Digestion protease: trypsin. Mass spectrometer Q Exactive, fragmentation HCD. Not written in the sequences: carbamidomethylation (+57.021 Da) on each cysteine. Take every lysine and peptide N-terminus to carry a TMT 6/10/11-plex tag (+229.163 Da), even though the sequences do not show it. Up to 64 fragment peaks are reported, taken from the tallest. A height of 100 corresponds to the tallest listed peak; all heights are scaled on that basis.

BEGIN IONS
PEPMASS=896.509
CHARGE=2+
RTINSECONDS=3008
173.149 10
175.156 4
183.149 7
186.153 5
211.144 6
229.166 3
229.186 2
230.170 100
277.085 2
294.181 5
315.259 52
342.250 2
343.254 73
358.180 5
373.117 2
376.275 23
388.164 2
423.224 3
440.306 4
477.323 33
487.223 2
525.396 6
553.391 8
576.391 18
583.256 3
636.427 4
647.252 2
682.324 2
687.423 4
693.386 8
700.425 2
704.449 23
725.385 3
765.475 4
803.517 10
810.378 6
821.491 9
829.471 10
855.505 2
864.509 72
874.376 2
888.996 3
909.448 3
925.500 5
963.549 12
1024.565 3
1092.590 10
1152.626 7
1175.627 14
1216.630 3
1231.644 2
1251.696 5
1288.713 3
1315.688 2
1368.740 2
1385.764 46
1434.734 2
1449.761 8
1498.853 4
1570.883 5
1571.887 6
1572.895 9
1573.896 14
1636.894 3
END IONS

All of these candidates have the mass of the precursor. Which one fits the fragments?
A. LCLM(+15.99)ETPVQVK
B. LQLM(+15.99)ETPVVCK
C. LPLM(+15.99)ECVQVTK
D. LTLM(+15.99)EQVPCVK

Choose C, LPLM(+15.99)ECVQVTK. Series b and y, matched ions: 4 for A, 4 for B, 16 for C and 4 for D.

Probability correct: 99%
Fragment matches: 183.149 [internal PL-CO], 211.144 [internal PL], 230.170 [tag ion], 277.085 [internal M(+15.99)E], 315.259 [a1], 343.254 [b1], 358.180 [internal PLM(+15.99)], 376.275 [y1], 388.164 [internal CVQ], 440.306 [b2], 477.323 [y2], 487.223 [internal PLM(+15.99)E], 525.396 [a3], 553.391 [b3], 576.391 [y3], 636.427 [b4-CH4SO], 647.252 [internal PLM(+15.99)EC], 687.423 [y4-NH3], 693.386 [y10-CH4SO^2+], 700.425 [b4], 704.449 [y4], 725.385 [y10^2+], 765.475 [b5-CH4SO], 803.517 [y5], 829.471 [b5], 864.509 [precursor-CH4SO^2+], 925.500 [b6-CH4SO], 963.549 [y6], 1024.565 [b7-CH4SO], 1092.590 [y7], 1152.626 [b8-CH4SO], 1175.627 [y8-CH4SO], 1216.630 [b8], 1251.696 [b9-CH4SO], 1288.713 [y9-CH4SO], 1315.688 [b9], 1385.764 [y10-CH4SO], 1449.761 [y10]